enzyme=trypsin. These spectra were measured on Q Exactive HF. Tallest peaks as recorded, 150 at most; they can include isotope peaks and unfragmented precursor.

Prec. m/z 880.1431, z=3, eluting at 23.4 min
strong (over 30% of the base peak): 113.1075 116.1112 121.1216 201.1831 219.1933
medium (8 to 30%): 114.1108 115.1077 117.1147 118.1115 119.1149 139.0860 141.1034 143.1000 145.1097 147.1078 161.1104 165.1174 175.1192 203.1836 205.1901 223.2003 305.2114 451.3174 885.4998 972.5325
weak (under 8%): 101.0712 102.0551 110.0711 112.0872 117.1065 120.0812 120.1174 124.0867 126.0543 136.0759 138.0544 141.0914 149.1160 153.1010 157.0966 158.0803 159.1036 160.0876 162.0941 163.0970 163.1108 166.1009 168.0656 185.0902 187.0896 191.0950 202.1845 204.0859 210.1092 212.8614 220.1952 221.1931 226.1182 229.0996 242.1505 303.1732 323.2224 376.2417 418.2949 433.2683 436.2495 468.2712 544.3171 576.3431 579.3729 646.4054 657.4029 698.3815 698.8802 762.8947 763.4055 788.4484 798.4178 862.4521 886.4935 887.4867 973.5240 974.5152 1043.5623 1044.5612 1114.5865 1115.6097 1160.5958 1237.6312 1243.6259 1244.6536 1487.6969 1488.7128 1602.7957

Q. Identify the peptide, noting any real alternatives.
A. [iTRAQ8plex]-K[iTRAQ8plex]GIEDEDEAASPMLQIQR 90%

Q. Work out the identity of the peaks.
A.
imm. Q: 101.0712
imm. E: 102.0551
imm. R-NH3: 112.0872
reporter: 113.1075
reporter: 114.1108
reporter: 115.1077
reporter: 116.1112
reporter: 117.1065
reporter: 117.1147
reporter: 118.1115
reporter: 119.1149
reporter: 120.1174
reporter: 121.1216
y(1): 175.1192
y(2): 303.1732
whole tag: 305.2114
y(4): 544.3171
b(5)^2: 576.3431
y(5): 657.4029
b(7)^2: 698.3815
b(7)^2 M+1: 698.8802
b(8)^2: 762.8947
y(6): 788.4484
b(9)^2: 798.4178
y(7): 885.4998
y(8): 972.5325
y(9): 1043.5623
y(9) M+1: 1044.5612
y(10): 1114.5865
y(11): 1243.6259
y(13): 1487.6969
y(13) M+1: 1488.7128

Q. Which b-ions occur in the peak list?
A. b5, b7, b8 and b9.

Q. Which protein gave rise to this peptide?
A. Cytoplasmic dynein 1 heavy chain 1 (A0A3Q1GM75), residues 2390 to 2407.

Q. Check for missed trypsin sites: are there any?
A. Missed cleavages: 1; C-terminal to K1.